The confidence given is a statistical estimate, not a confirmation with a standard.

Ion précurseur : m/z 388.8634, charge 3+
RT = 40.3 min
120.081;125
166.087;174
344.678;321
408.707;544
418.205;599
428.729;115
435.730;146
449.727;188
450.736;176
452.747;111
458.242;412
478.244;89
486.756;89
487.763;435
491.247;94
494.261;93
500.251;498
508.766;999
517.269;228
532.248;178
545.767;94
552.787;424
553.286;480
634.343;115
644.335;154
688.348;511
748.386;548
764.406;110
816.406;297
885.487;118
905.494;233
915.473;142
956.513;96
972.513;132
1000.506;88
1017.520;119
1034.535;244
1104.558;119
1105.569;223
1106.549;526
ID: DERNRQVTF
Conf.: 0.99
Modified residues: none
Precursor mass error: +0.0 ppm
Explained intensity: 66%
Neutral mass: 1163.568 Da
Ions assigned:
166.087	y1 +F
494.261	y4 +QVT
764.406	y6 +NR
478.244	z4
634.343	z5 +R
748.386	z6 +N
452.747	z7++ +R
517.269	z8++ +E
449.727	b7++
500.251	b8++ +T
418.205	c3 +DER
532.248	c4 +N
688.348	c5 +R
344.678	c5++
816.406	c6 +Q
408.707	c6++
915.473	c7 +V
458.242	c7++
508.766	c8++ +T
905.494	z7+H
1034.535	z8+H
491.247	b8-H2O++
120.081	immonium F

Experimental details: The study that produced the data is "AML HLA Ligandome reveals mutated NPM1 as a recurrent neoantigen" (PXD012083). The analysed material came from Homo sapiens. Sample details: clinical group: acute myeloid leukemia; extract: HLA-bound peptides (immunoprecipitation). The analysis was done without digesting the sample with a protease. Method used for fragmentation: EThcD.